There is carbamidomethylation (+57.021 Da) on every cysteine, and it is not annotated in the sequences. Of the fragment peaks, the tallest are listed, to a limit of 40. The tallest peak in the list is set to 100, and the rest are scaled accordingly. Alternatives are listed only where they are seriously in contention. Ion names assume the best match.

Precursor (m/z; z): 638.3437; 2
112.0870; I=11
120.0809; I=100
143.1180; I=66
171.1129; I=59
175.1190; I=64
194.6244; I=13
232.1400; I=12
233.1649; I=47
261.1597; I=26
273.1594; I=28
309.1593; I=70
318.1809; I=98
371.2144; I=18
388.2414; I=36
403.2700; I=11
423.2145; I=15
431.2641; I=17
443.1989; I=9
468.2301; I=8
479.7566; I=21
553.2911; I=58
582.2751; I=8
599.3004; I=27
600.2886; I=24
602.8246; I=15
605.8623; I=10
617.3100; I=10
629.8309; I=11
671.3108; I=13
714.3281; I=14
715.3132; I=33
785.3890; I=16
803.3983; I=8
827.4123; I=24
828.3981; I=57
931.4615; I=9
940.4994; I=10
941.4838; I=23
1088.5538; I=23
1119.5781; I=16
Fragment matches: 175.1190 [y1]; 388.2414 [y3]; 617.3100 [y5]; 309.1593 [y5++]; 423.2145 [y7++]; 479.7566 [y8++]; 553.2911 [y9++]; 602.8246 [y10++]; 171.1129 [b2]; 318.1809 [b3]; 431.2641 [b4]; 371.2144 [y3-NH3]; 599.3004 [y5-H2O]; 600.2886 [y5-NH3]; 714.3281 [y6-H2O]; 715.3132 [y6-NH3]; 827.4123 [y7-H2O]; 828.3981 [y7-NH3]; 940.4994 [y8-H2O]; 941.4838 [y8-NH3]; 1088.5538 [y9-NH3]; 143.1180 [a2]; 403.2700 [a4]; 629.8309 [precursor-NH3++]; 233.1649 [int(FI-CO)]; 261.1597 [int(FI)]; 443.1989 [int(NDGR)]; 112.0870 [imm R-NH3]; 120.0809 [imm F]
Likeliest peptide: AVFILDNDGRR (99%)
Mods: none
Precursor mass error: -0.2 ppm
Intensity explained: 88%
Bonds covered: 7 of 10
Measured neutral mass: 1274.673 Da
Order not fixed by the main ion series: L5-D6, N7-D8, G9-R10

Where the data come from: Experimental condition: run type: standard. Peptides were fragmented with HCD. Origin: chemical peptide synthesis.